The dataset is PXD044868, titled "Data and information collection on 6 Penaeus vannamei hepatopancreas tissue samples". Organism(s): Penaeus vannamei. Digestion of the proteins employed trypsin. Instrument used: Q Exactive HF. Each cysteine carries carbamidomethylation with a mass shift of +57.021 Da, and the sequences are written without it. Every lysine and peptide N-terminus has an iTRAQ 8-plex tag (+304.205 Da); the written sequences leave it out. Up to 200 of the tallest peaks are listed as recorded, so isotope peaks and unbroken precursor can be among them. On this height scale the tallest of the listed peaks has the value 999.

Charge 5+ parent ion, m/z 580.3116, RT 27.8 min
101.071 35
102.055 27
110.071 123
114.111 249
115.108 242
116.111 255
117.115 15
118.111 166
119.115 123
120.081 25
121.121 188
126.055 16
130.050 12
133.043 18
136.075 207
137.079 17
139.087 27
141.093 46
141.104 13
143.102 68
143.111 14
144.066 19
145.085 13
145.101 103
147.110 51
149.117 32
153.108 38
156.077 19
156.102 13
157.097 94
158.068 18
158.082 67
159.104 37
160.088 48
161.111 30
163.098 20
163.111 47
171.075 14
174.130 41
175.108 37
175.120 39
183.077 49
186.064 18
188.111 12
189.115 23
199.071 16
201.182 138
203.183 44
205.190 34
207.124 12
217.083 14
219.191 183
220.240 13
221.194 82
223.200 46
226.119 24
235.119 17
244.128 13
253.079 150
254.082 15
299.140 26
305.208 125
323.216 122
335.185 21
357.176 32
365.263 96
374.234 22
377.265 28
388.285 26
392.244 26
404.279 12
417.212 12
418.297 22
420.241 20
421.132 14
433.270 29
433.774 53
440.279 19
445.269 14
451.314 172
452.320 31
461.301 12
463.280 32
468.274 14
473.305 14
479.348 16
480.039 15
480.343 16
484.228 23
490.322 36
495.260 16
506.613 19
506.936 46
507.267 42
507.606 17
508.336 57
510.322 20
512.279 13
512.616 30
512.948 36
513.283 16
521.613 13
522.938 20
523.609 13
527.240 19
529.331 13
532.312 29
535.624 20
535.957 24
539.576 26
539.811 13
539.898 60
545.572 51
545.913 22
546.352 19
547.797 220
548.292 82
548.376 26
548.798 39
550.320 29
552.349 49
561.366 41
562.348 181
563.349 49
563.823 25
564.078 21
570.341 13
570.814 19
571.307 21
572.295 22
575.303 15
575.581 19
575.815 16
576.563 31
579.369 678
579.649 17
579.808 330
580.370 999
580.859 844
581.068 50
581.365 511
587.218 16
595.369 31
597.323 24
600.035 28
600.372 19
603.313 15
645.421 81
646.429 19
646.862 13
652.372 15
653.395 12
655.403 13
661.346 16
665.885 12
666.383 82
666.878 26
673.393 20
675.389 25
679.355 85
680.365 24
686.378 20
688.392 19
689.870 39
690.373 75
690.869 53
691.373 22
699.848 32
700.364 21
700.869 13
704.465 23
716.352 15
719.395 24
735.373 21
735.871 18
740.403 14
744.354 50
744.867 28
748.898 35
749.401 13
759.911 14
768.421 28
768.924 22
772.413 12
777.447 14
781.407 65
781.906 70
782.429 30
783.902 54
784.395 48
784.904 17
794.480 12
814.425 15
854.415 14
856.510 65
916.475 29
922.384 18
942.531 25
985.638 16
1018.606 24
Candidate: SASEYGKPAGMDDTPHPPK
Match probability: 0.99
Chemical formula: C106[13C]21H201N32[15N]3O39S | Calculated mass: 2896.5157 Da | Precursor error: +2.0 ppm | Explained intensity: 23% | Protein match: Uncharacterized protein (C7M84_002398, A0A3R7MCD5) | Residues: 89-107 | Species: Penaeus vannamei | Measured neutral mass: 2896.522 Da | Residues whose order the peaks leave open: Y5-K7, G10-T14, P15-H16
Assigned peaks:
| m/z | ion |
|---|---|
| 102.055 | E immonium |
| 110.071 | H immonium |
| 114.111 | tag reporter |
| 115.108 | tag reporter |
| 116.111 | tag reporter |
| 117.115 | tag reporter |
| 118.111 | tag reporter |
| 119.115 | tag reporter |
| 121.121 | tag reporter |
| 136.075 | Y immonium |
| 137.079 | Y immonium M+1 |
| 226.119 | int. PAG |
| 323.216 | y3++ |
| 392.244 | b1 |
| 440.279 | y5++ |
| 445.269 | b2-H2O |
| 451.314 | y1 |
| 452.320 | y1 M+1 |
| 463.280 | b2 |
| 522.938 | y12+++ |
| 532.312 | b3-H2O |
| 548.376 | y2 |
| 550.320 | b3 |
| 587.218 | int. PAGMDD |
| 645.421 | y3 |
| 646.429 | y3 M+1 |
| 653.395 | int. YGK |
| 661.346 | b4-H2O |
| 666.383 | b7++ |
| 679.355 | b4 |
| 699.848 | y10++ |
| 735.373 | y11++ |
| 735.871 | y11++ M+1 |
| 740.403 | y15+++ |
| 783.902 | y12++ |